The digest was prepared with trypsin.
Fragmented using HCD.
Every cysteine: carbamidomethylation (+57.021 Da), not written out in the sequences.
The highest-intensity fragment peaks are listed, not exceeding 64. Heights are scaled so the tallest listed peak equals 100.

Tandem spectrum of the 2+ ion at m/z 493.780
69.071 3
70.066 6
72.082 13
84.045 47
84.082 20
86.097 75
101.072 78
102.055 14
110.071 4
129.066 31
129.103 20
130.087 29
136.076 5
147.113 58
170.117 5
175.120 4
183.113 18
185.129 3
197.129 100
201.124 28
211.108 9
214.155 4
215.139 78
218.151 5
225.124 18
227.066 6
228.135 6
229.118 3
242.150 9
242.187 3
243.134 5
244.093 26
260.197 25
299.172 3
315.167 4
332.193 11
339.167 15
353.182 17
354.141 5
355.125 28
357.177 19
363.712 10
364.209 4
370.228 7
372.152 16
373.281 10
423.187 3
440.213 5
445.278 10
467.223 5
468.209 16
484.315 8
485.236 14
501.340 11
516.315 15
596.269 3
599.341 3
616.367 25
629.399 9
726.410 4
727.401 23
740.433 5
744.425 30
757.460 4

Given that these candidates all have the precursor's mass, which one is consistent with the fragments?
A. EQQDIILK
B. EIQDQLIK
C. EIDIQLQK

EIQDQLIK, option B.

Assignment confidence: 0.99
Assignments: Q immonium (101.07), a(2) (215.14), L/I immonium (86.10), y(1) (147.11), E-H2O immonium (84.05), y(6) (744.43), y(1)-NH3 (130.09), QD internal (244.09), y(5) (616.37), y(2) (260.20), y(6)-NH3 (727.40), K-NH3 immonium (84.08), y(1)-H2O (129.10), b(2)-H2O (225.12), b(3)-H2O (353.18), QDQ internal (372.15), b(4)-H2O (468.21), a(1) (102.06), IQDQ internal (485.24), y(4) (501.34), y(3) (373.28), y(6)-H2O²⁺ (363.71), IQ internal (242.15), y(4)-NH3 (484.32), b(2) (243.13), y(6)-H2O (726.41), IQ-CO internal (214.16), y(5)-NH3 (599.34), y(2)-H2O (242.19), b(5)-H2O (596.27)
Probably mixed in: EVQLALNAK [z=2] - y(2) (218.15), b(2) (229.12), y(3) (332.19), b(3) (357.18), y(4) (445.28), y(5) (516.32), y(6) (629.40), y(7) (757.46)